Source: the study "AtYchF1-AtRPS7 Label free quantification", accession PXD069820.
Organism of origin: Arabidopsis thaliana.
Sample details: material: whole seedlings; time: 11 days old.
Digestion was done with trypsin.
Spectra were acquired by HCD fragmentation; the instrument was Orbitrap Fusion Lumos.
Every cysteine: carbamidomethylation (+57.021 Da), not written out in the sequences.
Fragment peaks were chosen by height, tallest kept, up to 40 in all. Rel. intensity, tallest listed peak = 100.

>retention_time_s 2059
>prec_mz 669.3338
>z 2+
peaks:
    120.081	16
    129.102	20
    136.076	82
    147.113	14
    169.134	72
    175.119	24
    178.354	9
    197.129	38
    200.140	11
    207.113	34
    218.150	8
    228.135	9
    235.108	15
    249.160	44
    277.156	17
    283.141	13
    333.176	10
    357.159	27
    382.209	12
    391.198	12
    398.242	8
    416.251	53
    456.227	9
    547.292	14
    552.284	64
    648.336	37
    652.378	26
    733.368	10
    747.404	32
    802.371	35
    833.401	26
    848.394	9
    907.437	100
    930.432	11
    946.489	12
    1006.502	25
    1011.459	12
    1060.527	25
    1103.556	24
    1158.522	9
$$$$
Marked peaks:
y1 +K 147.113
y2 +A 218.150
y4 +PT 416.251
y5 +M 547.292
y6 +T 648.336
y7 +V 747.404
y8 +C 907.437
y9 +V 1006.502
y10 +P 1103.556
y10++ 552.284
b2 +YA 235.108
y1-H2O 129.102
y2-H2O 200.140
y4-H2O 398.242
a2 207.113
int. PV-CO 169.134
int. PV 197.129
int. PVC 357.159
int. PVCV 456.227
imm Y 136.076
Interpretation: YAPVCVTMPTAK
Assignment confidence: high, 99%
Modified residues: only the fixed ones
Formula: C59H96N14O17S2
Backbone bonds with an ion: 9 of 11
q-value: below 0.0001
From protein: Photosystem II 5 kDa protein, chloroplastic (AXX17_At1g45600, A0A178WMH6)
Species: Arabidopsis thaliana
Measured neutral mass: 1336.653 Da
Probably mixed in: YLNLSDNALGEK (2+), giving b2 277.156, y3 333.176, b3 391.198, y8 833.401, y9 946.489, y10 1060.527